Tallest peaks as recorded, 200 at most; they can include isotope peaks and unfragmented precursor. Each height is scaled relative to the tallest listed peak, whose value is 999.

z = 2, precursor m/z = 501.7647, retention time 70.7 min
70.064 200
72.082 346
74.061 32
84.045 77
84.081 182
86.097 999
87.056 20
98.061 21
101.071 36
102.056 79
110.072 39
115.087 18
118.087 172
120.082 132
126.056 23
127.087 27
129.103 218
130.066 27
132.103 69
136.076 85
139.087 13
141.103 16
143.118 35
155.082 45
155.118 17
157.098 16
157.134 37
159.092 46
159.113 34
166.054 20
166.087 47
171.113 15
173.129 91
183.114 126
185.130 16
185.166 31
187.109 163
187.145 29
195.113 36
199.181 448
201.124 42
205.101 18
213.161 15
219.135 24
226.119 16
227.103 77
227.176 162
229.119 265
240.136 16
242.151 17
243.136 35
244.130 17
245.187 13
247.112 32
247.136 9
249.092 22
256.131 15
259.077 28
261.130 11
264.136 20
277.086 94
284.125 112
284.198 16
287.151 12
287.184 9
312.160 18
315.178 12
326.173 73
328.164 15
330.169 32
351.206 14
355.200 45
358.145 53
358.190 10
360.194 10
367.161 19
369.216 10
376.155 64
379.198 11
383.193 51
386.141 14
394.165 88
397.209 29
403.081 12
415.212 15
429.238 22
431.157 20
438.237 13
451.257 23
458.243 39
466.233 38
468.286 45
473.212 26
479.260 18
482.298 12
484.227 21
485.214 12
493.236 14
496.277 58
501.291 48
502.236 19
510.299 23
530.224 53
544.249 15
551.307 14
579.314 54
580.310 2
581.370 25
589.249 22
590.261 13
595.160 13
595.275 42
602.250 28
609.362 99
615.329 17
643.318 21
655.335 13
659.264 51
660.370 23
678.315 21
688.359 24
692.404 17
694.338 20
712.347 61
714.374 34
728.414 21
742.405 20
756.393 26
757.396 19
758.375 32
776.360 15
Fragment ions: 70.06 [immonium P]; 72.08 [immonium V]; 84.05 [immonium E-18]; 86.10 [immonium L/I]; 102.06 [immonium E]; 118.09 [y1]; 127.09 [internal GP-28]; 143.12 [internal LG-28]; 155.08 [internal GP]; 171.11 [internal LG]; 199.18 [a2]; 227.10 [internal PE]; 227.18 [b2]; 229.12 [y2-18]; 247.11 [internal VM[Oxidation]]; 249.09 [internal M[Oxidation]E-28]; 259.08 [internal M[Oxidation]E-18]; 277.09 [internal M[Oxidation]E]; 284.13 [internal GPE]; 284.20 [b3]; 326.17 [internal PEV]; 330.17 [y3-64]; 376.16 [y3-18]; 383.19 [internal GPEV]; 394.17 [y3]; 397.21 [internal LGPE]; 429.24 [y4-64]; 482.30 [a5]; 493.24 [y4]; 510.30 [b5]; 581.37 [a6]; 602.25 [internal PEVM[Oxidation]E]; 609.36 [b6]; 655.34 [y6-64]; 692.40 [b7-64]; 756.39 [b7]; 757.40 [b7+i]
Proposed peptide: ILGPEVM[Oxidation]EV
How sure: firm, 99%
Modifications: oxidation on M7; Elemental formula: C44H75N9O15S; Calculated monoisotopic mass: 1001.5103 Da; Precursor error: +4.5 ppm; Intensity explained: 55%; Bond coverage: 6 of 8; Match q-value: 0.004; Protein match: MORN repeat-containing protein 1 (MORN1, Q5T089); Residues: 219-227; Observed mass: 1001.515 Da; Stretches of unproven order: P4-E5

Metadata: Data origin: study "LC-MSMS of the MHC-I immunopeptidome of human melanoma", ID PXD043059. The specimen is from Homo sapiens. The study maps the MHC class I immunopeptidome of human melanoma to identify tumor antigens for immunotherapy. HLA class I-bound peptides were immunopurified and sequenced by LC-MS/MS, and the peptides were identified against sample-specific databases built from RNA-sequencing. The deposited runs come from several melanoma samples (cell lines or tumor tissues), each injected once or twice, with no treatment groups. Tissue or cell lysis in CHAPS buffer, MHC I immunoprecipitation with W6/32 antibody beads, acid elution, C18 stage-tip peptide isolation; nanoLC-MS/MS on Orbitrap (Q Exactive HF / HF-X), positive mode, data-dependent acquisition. The peptides under study were measured in the absence of a protease digestion step.